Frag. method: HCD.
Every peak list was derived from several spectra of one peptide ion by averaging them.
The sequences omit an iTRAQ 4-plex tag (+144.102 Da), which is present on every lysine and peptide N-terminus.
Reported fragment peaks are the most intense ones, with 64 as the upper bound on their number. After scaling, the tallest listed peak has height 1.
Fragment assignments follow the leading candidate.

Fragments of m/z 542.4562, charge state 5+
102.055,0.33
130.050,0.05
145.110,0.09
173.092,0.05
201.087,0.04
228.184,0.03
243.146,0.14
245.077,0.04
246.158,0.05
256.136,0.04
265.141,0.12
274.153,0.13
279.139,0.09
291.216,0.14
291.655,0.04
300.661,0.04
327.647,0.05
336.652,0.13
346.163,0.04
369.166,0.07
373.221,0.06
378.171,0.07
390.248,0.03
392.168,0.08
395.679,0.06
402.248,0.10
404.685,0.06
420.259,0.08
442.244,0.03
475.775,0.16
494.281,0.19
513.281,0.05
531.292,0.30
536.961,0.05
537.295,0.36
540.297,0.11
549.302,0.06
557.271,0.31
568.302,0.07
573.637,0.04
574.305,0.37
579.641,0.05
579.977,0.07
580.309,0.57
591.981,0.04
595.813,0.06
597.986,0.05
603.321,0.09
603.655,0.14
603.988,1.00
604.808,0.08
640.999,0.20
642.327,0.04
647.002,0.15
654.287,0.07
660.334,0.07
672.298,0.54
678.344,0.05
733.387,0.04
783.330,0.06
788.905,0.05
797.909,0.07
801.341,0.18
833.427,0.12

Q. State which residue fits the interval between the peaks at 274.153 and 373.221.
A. Measured gap 99.068 versus residue mass 99.068: a match to valine (V).

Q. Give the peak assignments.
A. 291.216 y1 +K | 420.259 y2 +E | 549.302 y3 +E | 678.344 y4 +E | 475.775 y5++ +K | 540.297 y6++ +E | 494.281 y8+++ +KE | 537.295 y9+++ +E | 580.309 y10+++ +E | 603.988 y11+++ +A | 647.002 y12+++ +E | 274.153 b1 +E | 373.221 b2 +V | 402.248 y2-H2O | 531.292 y3-H2O | 660.334 y4-H2O | 595.813 y7-H2O++ | 442.244 b3-H3PO4 | 557.271 b4-H3PO4 | 672.298 b5-H3PO4 | 801.341 b6-H3PO4 | 246.158 a1 | 173.092 internal EA-CO | 201.087 internal EA | 245.077 internal DE | 102.055 immonium E | 145.110 intact tag

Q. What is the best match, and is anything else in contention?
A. EVS(ph)DDEAEEKEEKEEEK
Match confidence: 99%

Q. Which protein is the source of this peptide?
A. Heat shock protein HSP 90-alpha (Hsp90aa1, P07901), residues 229 to 245.